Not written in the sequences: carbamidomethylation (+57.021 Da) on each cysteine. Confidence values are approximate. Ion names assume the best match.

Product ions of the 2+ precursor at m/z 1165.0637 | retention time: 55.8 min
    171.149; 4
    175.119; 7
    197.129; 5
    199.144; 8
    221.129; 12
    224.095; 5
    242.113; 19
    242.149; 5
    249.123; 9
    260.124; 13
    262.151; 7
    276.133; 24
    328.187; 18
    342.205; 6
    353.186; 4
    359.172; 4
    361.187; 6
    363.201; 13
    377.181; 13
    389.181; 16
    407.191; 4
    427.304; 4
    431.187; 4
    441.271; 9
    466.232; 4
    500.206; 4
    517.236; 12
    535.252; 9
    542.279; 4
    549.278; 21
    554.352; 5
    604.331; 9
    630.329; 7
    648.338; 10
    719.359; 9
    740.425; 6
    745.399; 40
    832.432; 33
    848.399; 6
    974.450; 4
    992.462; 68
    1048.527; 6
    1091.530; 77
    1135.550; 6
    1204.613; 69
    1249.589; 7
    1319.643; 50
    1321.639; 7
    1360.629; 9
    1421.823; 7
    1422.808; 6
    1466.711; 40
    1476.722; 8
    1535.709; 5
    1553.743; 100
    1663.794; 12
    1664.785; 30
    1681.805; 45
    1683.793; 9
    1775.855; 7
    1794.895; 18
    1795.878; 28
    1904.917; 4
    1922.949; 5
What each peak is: 175.119 -> y1; 262.151 -> y2; 363.201 -> y3; 549.278 -> y4; 745.399 -> y6; 832.432 -> y7; 992.462 -> y8; 1091.530 -> y9; 1204.613 -> y10; 1319.643 -> y11; 1466.711 -> y12; 1553.743 -> y13; 1794.895 -> y15; 1922.949 -> y16; 260.124 -> b3; 407.191 -> b4; 535.252 -> b5; 648.338 -> b6; 1681.805 -> b15; 974.450 -> y8-H2O; 1904.917 -> y16-H2O; 242.113 -> b3-H2O; 389.181 -> b4-H2O; 517.236 -> b5-H2O; 630.329 -> b6-H2O; 1663.794 -> b15-H2O; 197.129 -> internal PV; 221.129 -> internal TF-CO; 242.149 -> internal QI; 249.123 -> internal TF; 276.133 -> internal FQ; 328.187 -> internal DIV; 359.172 -> internal TFQ-H2O; 377.181 -> internal TFQ
First choice: SATFQIQSFDIVCSPVWTSR
Certainty: 99%
Molecular formula: C104H157N27O32S; Explained intensity: 77%; Bonds covered: 17 of 19; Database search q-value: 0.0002; Observed mass: 2328.113 Da

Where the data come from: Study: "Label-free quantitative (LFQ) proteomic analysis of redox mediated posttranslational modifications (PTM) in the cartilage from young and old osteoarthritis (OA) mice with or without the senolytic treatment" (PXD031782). Sample source (organism): Mus musculus. The sample: strain: C57BL/6; material: knee joint cartilage; health: osteoarthritis (anterior cruciate ligament transection). Protease used: trypsin. Instrument | Q Exactive HF.